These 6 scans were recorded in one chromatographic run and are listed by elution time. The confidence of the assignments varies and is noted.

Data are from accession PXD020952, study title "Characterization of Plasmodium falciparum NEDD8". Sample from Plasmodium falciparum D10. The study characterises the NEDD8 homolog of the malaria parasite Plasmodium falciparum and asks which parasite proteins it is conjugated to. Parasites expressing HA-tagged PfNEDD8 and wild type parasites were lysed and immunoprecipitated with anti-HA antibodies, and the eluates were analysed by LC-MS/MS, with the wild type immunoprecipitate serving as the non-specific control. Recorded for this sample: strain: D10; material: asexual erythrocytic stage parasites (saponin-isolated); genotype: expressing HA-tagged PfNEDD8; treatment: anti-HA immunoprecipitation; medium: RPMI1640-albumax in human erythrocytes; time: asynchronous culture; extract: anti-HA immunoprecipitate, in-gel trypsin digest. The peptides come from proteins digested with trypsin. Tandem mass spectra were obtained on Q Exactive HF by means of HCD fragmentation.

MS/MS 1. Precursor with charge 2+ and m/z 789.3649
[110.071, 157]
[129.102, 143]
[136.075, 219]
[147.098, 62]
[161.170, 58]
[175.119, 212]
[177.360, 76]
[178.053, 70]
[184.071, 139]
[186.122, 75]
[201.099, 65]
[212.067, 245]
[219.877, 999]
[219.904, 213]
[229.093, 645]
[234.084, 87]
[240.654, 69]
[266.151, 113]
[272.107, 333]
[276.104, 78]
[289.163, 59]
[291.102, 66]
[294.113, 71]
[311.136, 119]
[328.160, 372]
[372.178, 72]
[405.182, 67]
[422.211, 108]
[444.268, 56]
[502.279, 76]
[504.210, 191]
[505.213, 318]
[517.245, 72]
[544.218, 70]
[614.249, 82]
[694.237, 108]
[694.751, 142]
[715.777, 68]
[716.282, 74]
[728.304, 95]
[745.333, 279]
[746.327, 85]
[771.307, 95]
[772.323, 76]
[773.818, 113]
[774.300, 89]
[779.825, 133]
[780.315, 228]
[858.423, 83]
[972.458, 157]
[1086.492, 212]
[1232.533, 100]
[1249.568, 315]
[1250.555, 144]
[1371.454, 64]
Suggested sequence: NNVYNNINNNNNR at M+1, 99%
Peak identities:
136.08 immonium Y
175.12 y1
201.10 a2
212.07 b2-NH3
229.09 b2
289.16 y2
311.14 b3-NH3
328.16 b3
517.25 y4
728.30 y6-NH3
745.33 y6
858.42 y7
972.46 y8
1086.49 y9
1232.53 y10-NH3
1249.57 y10

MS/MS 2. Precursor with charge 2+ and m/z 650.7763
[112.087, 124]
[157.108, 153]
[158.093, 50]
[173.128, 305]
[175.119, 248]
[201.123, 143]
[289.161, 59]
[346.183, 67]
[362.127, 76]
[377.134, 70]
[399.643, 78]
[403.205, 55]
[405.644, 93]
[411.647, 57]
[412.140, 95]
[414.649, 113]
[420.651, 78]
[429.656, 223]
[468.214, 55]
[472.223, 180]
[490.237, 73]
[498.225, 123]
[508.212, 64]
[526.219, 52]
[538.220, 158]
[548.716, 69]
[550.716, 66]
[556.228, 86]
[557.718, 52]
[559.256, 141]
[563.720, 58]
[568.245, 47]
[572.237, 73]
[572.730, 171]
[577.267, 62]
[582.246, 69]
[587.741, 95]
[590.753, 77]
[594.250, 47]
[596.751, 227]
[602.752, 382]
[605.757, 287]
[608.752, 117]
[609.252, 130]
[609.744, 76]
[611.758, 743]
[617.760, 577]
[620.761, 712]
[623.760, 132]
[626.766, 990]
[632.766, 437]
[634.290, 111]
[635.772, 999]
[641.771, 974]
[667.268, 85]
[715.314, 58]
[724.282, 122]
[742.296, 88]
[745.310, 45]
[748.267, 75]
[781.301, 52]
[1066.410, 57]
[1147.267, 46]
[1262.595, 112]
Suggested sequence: SLLEGEGSSGGGGR + a calcium ion in place of two protons (+37.947 Da) (site open), 90%
Peak identities:
112.09 immonium R-NH3
157.11 y1-H2O
158.09 y1-NH3
173.13 a2
175.12 y1
201.12 b2
289.16 y3
346.18 y4
403.21 y5
472.22 y6-H2O
490.24 y6
538.22 b5
550.72 y12²⁺
559.26 y7-H2O
577.27 y7
634.29 y8
641.77 parent-H2O²⁺
724.28 b7

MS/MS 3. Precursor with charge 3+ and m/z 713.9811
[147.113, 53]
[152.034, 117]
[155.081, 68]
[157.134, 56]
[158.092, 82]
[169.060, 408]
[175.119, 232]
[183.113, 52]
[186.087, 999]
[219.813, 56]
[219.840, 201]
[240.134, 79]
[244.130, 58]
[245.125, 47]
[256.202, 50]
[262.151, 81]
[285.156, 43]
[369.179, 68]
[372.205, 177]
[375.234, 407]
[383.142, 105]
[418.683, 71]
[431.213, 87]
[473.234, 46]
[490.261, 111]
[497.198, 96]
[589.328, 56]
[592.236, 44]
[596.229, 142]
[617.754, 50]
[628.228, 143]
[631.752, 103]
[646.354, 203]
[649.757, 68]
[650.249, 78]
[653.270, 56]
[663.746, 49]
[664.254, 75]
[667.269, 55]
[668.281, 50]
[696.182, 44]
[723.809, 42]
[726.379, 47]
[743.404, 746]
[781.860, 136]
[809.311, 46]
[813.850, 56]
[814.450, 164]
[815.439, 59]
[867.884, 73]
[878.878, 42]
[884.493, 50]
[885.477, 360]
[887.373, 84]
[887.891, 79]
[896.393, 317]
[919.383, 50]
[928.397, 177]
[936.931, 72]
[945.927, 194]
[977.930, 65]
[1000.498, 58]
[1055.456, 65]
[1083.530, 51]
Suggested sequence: GQVGGDVNVEM[Oxidation]DAAPGVDLSR and a calcium ion in place of two protons (+37.947 Da), position not fixed by the fragments, 90%
Peak identities:
155.08 internal PG
158.09 a2
169.06 b2-NH3
175.12 y1
186.09 b2
240.13 internal AAP
245.13 y2-NH3
262.15 y2
285.16 b3
369.18 internal PGVD
372.21 y7²⁺
375.23 y3
473.23 y4-NH3
490.26 y4
589.33 y5
646.35 y6
726.38 y7-NH3
743.40 y7
885.48 y9
896.39 y18-CH4SO²⁺
919.38 y18-H2O²⁺
928.40 y18²⁺
945.93 y19-CH4SO²⁺
977.93 y19²⁺
1000.50 y10

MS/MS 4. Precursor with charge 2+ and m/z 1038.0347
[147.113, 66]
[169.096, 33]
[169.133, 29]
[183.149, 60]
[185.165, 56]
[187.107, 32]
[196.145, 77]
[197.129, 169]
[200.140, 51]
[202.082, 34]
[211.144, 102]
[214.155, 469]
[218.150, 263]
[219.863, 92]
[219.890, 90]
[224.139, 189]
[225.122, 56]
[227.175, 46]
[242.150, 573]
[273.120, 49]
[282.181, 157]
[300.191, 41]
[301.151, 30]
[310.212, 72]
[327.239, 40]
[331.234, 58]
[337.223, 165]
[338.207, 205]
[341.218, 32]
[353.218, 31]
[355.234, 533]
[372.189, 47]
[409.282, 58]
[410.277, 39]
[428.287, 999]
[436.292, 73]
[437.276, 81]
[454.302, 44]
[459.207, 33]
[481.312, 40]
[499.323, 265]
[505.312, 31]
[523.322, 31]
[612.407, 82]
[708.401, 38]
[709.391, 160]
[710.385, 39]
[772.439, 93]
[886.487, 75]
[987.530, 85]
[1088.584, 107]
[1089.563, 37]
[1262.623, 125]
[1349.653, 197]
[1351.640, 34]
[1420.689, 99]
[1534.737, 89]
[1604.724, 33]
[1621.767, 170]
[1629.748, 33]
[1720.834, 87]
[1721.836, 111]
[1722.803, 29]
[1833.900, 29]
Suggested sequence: QLIVSNASC[Propionamide]TTNC[Carbamidomethyl]LAPLAK, 90%
Peak identities:
147.11 y1
169.10 internal AP
183.15 internal PL-CO
187.11 internal VS
200.14 y2-H2O
202.08 internal SN
211.14 internal PL
214.16 a2
218.15 y2
224.14 b2-H2O
225.12 b2-NH3
227.18 internal LI
242.15 b2
273.12 internal SNA
282.18 internal LAP
300.19 internal IVS
301.15 internal VSN
327.24 a3
331.23 y3
337.22 b3-H2O
338.21 b3-NH3
353.22 internal APLA
355.23 b3
372.19 internal VSNA
410.28 y4-H2O
428.29 y4
436.29 b4-H2O
437.28 b4-NH3
454.30 b4
499.32 y5
523.32 b5-H2O
612.41 y6
708.40 b7-H2O
709.39 b7-NH3
772.44 y7
886.49 y8
987.53 y9
1088.58 y10
1262.62 y11
1349.65 y12
1420.69 y13
1534.74 y14
1621.77 y15
1720.83 y16
1721.84 y16 13C

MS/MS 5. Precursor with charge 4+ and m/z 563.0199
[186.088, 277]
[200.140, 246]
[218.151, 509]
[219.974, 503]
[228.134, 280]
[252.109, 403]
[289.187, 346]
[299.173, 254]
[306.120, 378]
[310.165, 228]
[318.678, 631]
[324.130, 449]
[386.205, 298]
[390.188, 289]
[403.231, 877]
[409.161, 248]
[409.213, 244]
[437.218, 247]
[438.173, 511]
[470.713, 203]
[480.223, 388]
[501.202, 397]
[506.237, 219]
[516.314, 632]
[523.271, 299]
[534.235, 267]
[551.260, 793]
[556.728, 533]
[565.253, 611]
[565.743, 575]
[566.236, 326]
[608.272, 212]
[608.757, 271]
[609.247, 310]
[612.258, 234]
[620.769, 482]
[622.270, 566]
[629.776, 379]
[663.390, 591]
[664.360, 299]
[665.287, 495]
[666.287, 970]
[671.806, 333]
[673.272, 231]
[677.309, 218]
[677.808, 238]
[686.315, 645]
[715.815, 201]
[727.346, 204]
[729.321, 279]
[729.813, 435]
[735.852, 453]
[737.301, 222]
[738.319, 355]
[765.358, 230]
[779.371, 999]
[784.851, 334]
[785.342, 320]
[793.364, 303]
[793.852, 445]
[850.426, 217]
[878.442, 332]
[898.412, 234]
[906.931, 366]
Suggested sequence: LGEHNIDVLEGNEQFINAAK with a potassium ion in place of a proton (+37.956 Da); the site is not settled, 90%
Peak identities:
186.09 internal NA
200.14 y2-H2O
218.15 y2
228.13 internal NI
252.11 internal HN
289.19 y3
299.17 internal INA
306.12 internal GEH-H2O
324.13 internal GEH
386.21 y4-NH3
390.19 b7²⁺
403.23 y4
437.22 b4
438.17 internal GEHN
480.22 internal HNID
516.31 y5
534.24 b5-NH3
551.26 b5
608.27 b11²⁺
620.77 y11-H2O²⁺
629.78 y11²⁺
663.39 y6
665.29 b12²⁺
677.31 y12-H2O²⁺
677.81 y12-NH3²⁺
686.32 y12²⁺
727.35 y13-NH3²⁺
729.81 b13²⁺
735.85 y13²⁺
779.37 b7
784.85 b14-H2O²⁺
785.34 b14-NH3²⁺
793.36 y14²⁺
793.85 b14²⁺
878.44 b8
898.41 y16-NH3²⁺
906.93 y16²⁺

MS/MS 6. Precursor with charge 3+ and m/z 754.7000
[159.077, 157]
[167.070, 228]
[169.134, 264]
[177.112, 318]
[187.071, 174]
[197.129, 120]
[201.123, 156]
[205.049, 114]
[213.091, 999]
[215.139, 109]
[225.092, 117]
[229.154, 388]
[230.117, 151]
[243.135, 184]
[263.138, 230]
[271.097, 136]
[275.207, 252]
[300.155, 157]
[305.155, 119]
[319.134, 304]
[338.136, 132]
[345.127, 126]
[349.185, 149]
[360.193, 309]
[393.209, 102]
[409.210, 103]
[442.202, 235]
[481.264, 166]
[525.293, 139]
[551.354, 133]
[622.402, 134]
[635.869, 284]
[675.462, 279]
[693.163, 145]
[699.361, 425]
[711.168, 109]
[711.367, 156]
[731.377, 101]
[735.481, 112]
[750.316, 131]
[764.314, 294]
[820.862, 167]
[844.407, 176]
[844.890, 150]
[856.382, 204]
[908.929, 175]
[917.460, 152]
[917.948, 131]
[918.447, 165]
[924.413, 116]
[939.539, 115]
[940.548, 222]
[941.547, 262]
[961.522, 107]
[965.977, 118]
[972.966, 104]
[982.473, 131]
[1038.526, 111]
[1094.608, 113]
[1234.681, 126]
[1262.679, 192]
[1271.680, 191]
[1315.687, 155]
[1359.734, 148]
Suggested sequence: ADLEMQIESLTEELAYLKK with a calcium ion in place of two protons (+37.947 Da) (unlocalised), 40%
Peak identities:
159.08 a2
187.07 b2
275.21 y2
300.16 b3
551.35 y4
735.48 y6
908.93 y15-NH3²⁺
917.46 y15²⁺
972.97 y16-H2O²⁺
1038.53 y17²⁺
1094.61 y9